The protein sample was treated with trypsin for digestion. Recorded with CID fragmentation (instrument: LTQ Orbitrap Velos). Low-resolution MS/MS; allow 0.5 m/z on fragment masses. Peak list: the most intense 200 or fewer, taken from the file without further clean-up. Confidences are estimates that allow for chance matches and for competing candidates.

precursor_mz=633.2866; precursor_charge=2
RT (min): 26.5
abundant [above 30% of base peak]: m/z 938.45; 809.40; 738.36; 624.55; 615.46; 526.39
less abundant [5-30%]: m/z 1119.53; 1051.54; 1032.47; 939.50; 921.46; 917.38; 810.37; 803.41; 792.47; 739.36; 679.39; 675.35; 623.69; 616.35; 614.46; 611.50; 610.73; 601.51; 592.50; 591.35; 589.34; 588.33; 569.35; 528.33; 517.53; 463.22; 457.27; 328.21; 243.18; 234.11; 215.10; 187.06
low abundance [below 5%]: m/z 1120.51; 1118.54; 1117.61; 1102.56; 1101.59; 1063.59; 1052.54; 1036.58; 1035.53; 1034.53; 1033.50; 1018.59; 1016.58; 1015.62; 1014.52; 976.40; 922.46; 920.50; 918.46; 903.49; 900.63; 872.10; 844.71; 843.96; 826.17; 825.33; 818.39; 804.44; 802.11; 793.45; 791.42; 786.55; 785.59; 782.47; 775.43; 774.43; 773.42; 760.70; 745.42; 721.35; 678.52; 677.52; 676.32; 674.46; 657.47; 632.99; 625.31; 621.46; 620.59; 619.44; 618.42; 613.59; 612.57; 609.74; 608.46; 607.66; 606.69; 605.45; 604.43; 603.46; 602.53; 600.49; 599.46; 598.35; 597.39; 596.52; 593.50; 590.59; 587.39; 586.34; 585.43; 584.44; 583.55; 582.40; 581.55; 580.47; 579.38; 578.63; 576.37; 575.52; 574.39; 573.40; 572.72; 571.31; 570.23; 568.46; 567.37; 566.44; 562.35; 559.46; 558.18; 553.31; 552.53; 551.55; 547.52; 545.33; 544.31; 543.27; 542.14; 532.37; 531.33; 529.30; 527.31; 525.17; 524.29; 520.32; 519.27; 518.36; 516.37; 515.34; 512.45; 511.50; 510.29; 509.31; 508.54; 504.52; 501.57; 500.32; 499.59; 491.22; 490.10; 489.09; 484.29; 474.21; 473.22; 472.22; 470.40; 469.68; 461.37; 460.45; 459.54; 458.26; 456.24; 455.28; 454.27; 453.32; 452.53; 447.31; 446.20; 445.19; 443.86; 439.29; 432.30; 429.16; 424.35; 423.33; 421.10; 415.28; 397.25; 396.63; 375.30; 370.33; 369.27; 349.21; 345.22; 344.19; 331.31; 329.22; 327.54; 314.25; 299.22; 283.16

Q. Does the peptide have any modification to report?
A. Yes, oxidation on M6.

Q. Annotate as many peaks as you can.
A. a2 (187.06), b2 (215.10), y2 (234.11), b3 (328.21), y3 (349.21), b4 (457.27), b4 isotope (458.26), y4 (463.22), a5 (500.32), y9++ (526.39), b5 (528.33), b5 isotope (529.30), y5-H2O (573.40), y5 (591.35), y5 isotope (592.50), precursor-H2O++ (624.55), b6 (675.35), b6 isotope (676.32), y6-NH3 (721.35), y6 (738.36), y6 isotope (739.36), y7-H2O (791.42), b7 (803.41), b7 isotope (804.44), y7 (809.40), y7 isotope (810.37), b8 (917.38), b8 isotope (918.46), y8-H2O (920.50), y8-NH3 (921.46), y8-NH3 isotope (922.46), y8 (938.45), y8 isotope (939.50), b9 (1032.47), y9-NH3 (1034.53), y9-NH3 isotope (1035.53), y9 (1051.54), y9 isotope (1052.54), b10 (1119.53), b10 isotope (1120.51)

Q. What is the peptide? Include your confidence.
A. DVLEAM[Oxidation]QNDSK (prob. 0.99)